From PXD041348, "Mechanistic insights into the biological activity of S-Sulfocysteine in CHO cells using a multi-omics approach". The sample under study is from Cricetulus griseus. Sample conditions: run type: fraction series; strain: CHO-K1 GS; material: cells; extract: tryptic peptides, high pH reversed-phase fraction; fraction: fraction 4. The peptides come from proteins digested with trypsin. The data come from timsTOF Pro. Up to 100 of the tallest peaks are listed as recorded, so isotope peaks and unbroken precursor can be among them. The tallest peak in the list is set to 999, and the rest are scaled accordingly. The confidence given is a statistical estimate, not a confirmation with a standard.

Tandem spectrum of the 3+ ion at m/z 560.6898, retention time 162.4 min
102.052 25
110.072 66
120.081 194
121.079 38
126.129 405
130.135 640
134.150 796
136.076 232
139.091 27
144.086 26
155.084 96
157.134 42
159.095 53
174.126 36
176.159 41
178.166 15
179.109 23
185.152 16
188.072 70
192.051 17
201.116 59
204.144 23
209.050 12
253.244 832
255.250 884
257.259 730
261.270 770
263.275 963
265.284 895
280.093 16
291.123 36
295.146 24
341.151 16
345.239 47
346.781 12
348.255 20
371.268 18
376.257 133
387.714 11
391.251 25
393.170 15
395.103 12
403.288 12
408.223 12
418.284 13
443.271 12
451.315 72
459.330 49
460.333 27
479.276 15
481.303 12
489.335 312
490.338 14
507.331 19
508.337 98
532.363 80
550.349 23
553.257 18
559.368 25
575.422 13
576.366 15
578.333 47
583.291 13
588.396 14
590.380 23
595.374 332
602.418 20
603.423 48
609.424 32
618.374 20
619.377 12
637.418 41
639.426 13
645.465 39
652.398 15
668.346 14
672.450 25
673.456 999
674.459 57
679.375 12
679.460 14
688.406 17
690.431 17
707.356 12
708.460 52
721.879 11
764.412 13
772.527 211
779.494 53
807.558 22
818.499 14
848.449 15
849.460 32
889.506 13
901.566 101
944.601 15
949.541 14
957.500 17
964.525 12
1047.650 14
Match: [TMTpro]-ALAIVEALSGK[TMTpro], 99%
Modified residues: a TMTpro tag on the N-terminus and a TMTpro tag on K11; Formula: C64[13C]14H136N14[15N]4O21; Share of listed intensity explained: 36%; Bond coverage: 8 of 10; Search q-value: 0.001; From protein: protein deglycase (Park7, G3IEU2); Location: 165-175; Taxon: Cricetulus griseus; Precursor neutral mass: 1679.048 Da; Termini: one end was not made by the enzyme; Order taken from the database: A1-L2, A3-I4
Fragment annotation: {"673.456": "b4", "134.150": "reporter", "130.135": "reporter", "126.129": "reporter", "595.374": "y3", "489.335": "b2", "772.527": "b5", "901.566": "b6", "508.337": "y2", "451.315": "y1", "674.459": "b4+i", "779.494": "y5", "708.460": "y4", "645.465": "a4", "348.255": "a1", "490.338": "b2+i"}